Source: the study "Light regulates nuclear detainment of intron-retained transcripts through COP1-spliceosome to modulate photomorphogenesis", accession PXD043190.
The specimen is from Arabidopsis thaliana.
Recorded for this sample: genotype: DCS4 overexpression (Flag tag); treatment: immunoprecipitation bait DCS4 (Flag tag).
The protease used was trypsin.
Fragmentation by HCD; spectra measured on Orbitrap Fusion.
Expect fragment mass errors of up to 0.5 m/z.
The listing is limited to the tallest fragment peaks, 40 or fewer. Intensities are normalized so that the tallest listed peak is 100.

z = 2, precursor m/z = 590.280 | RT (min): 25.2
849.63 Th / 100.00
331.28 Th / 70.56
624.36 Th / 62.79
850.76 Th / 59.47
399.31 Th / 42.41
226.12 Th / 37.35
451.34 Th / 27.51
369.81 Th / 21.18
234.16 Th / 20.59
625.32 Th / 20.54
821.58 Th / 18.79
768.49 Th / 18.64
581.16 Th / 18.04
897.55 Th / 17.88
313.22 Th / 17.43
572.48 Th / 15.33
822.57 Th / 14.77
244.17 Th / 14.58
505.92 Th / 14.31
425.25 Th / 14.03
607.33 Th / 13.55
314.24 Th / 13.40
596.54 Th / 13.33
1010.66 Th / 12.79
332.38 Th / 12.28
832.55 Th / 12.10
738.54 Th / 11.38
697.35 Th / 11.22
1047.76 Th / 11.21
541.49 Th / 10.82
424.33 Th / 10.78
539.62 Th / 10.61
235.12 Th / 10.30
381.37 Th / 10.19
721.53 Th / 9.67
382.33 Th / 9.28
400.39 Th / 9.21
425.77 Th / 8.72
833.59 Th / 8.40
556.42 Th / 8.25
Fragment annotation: 849.63 = b7, 331.28 = y3, 624.36 = b5, 850.76 = b7 M+1, 399.31 = b3, 234.16 = y2, 625.32 = b5 M+1, 313.22 = y3-H2O, 244.17 = b2-H2O, 425.25 = b7 2+, 607.33 = b5-NH3, 832.55 = b7-NH3, 721.53 = b6, 400.39 = b3 M+1, 833.59 = b7-NH3 M+1, 556.42 = y5
Candidates, best first:
1. FNHPQPQPTN (prob. 0.99)
Chemical formula: C52H74N16O16
Theoretical neutral mass: 1178.5469 Da
Matched intensity: 57%
Order taken from the database: F1-H3, P4-Q5, T9-N10